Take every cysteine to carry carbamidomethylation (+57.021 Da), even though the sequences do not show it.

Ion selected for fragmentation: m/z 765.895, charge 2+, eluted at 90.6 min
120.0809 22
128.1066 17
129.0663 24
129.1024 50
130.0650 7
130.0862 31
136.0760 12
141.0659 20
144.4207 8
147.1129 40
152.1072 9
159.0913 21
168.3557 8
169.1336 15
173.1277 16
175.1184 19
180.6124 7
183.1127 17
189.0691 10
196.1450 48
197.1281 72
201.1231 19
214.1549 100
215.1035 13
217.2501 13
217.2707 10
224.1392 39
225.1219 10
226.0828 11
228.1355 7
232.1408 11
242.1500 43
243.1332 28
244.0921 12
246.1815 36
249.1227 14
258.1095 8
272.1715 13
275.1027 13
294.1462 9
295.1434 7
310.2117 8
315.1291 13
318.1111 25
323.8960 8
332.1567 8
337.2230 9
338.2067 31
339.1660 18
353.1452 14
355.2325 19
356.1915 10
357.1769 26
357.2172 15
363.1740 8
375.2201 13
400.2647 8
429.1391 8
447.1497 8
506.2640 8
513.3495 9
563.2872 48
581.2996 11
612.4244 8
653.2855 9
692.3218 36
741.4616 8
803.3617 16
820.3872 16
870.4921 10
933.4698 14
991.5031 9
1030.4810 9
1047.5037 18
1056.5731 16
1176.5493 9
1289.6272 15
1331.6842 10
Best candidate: QLLENLQEGMEVK
Confidence in the match: 99%
Modifications: none | Molecular formula: C65H111N17O23S | Calculated mass: 1529.7759 Da | Bond coverage: 11 of 12 | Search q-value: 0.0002 | Precursor neutral mass: 1529.775 Da | Cleavage: one end was not made by the enzyme | Order taken from the database: Q1-L2
Matched peaks:
* 147.11 = y1
* 246.18 = y2
* 375.22 = y3
* 506.26 = y4
* 563.29 = y5
* 692.32 = y6
* 820.39 = y7
* 933.47 = y8
* 1047.50 = y9
* 1176.55 = y10
* 1289.63 = y11
* 242.15 = b2
* 355.23 = b3
* 129.10 = y1-H2O
* 130.09 = y1-NH3
* 357.22 = y3-H2O
* 803.36 = y7-NH3
* 1030.48 = y9-NH3
* 224.14 = b2-H2O
* 225.12 = b2-NH3
* 337.22 = b3-H2O
* 338.21 = b3-NH3
* 581.30 = b5-NH3
* 214.15 = a2
* 189.07 = int. GM
* 226.08 = int. EN-H2O
* 228.14 = int. NL
* 243.13 = int. LE
* 244.09 = int. EN
* 258.11 = int. QE
* 315.13 = int. QEG
* 318.11 = int. EGM
* 339.17 = int. LEN-H2O
* 356.19 = int. NLQ
* 357.18 = int. LEN

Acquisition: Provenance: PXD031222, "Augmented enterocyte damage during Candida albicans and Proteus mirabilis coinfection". The study's record names Candida albicans and Proteus mirabilis HI4320. Sample conditions: strain: HI4320; medium: KBM cell culture medium; treatment: none (unconditioned medium); time: 5 h. Digestion protease: trypsin. The peptides were measured on Q Exactive HF.